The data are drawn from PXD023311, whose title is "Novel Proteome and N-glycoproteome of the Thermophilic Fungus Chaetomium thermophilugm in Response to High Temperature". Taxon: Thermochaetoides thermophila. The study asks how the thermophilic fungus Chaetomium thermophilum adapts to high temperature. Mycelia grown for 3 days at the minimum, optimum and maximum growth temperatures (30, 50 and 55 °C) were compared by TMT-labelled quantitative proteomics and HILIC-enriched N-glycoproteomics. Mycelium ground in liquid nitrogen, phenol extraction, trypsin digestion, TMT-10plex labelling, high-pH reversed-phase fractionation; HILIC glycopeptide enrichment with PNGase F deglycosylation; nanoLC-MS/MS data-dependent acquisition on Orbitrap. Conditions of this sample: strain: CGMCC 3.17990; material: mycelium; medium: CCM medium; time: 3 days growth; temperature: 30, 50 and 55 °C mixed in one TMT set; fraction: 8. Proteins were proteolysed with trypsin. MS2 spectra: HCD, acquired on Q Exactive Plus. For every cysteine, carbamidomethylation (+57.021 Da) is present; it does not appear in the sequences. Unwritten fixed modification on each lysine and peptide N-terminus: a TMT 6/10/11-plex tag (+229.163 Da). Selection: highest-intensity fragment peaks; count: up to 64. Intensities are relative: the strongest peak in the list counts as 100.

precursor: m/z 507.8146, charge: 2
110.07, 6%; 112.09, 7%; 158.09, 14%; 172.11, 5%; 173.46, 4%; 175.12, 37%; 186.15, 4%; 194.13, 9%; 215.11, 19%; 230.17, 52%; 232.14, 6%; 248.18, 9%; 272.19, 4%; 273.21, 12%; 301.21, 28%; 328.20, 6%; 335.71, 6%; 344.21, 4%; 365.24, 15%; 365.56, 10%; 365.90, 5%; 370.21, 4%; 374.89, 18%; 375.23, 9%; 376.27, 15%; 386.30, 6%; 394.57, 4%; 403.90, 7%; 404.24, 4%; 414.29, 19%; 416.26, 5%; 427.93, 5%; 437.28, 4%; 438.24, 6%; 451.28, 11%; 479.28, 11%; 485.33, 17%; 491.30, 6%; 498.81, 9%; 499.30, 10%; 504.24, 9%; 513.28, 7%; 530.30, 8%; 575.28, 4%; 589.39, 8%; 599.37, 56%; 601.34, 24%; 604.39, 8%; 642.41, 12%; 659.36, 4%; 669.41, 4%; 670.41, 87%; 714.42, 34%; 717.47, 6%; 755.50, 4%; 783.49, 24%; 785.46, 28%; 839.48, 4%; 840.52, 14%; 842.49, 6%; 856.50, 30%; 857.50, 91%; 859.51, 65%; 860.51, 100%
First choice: AIANAIGR [99%]
Modifications: only the fixed ones; Theoretical neutral mass: 1013.6185 Da; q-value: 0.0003; Protein: Phosphotransferase (CTHT_0014980, G0S1V6); Position in protein: 399-406; Species: Chaetomium thermophilum; Order not shown by the fragments: none
Ions assigned:
m/z 175.12: y1
m/z 232.14: y2
m/z 416.26: y4
m/z 530.30: y5
m/z 601.34: y6
m/z 714.42: y7
m/z 301.21: b1
m/z 414.29: b2
m/z 485.33: b3
m/z 599.37: b4
m/z 670.41: b5
m/z 783.49: b6
m/z 840.52: b7
m/z 158.09: y1-NH3
m/z 215.11: y2-NH3
m/z 328.20: y3-NH3
m/z 513.28: y5-NH3
m/z 273.21: a1
m/z 386.30: a2
m/z 642.41: a5
m/z 755.50: a6
m/z 498.81: parent-H2O++
m/z 499.30: parent-NH3++
m/z 370.21: int IANA
m/z 112.09: R-NH3 immonium
m/z 230.17: cleaved tag